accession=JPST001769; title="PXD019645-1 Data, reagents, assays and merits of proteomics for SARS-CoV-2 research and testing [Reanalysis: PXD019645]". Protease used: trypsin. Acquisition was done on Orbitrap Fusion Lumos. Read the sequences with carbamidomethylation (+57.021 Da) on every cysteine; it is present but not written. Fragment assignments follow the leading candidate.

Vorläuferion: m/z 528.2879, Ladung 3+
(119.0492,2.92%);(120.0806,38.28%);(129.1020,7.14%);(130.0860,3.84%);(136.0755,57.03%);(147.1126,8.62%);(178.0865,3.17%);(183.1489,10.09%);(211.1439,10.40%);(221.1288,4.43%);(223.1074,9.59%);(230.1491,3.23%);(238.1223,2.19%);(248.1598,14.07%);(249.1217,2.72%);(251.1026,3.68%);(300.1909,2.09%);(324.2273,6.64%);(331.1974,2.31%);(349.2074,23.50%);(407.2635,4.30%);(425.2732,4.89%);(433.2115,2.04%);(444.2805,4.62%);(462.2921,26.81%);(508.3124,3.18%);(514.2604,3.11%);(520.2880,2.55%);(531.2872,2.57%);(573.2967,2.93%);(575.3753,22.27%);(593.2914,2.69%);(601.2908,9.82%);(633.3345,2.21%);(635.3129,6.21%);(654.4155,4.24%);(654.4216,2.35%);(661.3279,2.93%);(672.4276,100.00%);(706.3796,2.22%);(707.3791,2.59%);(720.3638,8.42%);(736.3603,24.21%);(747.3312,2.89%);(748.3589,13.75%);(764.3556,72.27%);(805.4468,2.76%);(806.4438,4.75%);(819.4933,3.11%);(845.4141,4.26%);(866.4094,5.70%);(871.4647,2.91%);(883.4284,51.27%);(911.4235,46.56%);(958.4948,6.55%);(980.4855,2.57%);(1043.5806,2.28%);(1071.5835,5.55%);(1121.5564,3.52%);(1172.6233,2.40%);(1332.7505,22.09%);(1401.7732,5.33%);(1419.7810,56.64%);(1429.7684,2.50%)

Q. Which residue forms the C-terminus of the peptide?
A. It is lysine (K).

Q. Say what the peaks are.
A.
- 147.1126: y1+
- 248.1598: y2+
- 349.2074: y3+
- 462.2921: y4+
- 575.3753: y5+
- 672.4276: y6+
- 819.4933: y7+
- 1332.7505: y11+
- 1419.7810: y12+
- 251.1026: b2+
- 520.2880: b4+
- 635.3129: b5+
- 764.3556: b6+
- 911.4235: b7+
- 1121.5564: b9+
- 129.1020: y1-H2O+
- 130.0860: y1-NH3+
- 230.1491: y2-H2O+
- 331.1974: y3-H2O+
- 444.2805: y4-H2O+
- 654.4155: y6-H2O+
- 1401.7732: y12-H2O+
- 747.3312: b6-NH3+
- 223.1074: a2+
- 736.3603: a6+
- 883.4284: a7+
- 183.1489: int PL-CO
- 211.1439: int PL
- 324.2273: int PLL
- 425.2732: int PLLT
- 514.2604: int LRDE
- 120.0806: F immonium
- 136.0755: Y immonium

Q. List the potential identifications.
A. YSLRDEFPLLTTK
Confidence: 99%

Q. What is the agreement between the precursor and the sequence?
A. From the calculated m/z, 528.2874, an error of +1.0 ppm follows.

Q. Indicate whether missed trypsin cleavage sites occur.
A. The sequence shows 1: after R4.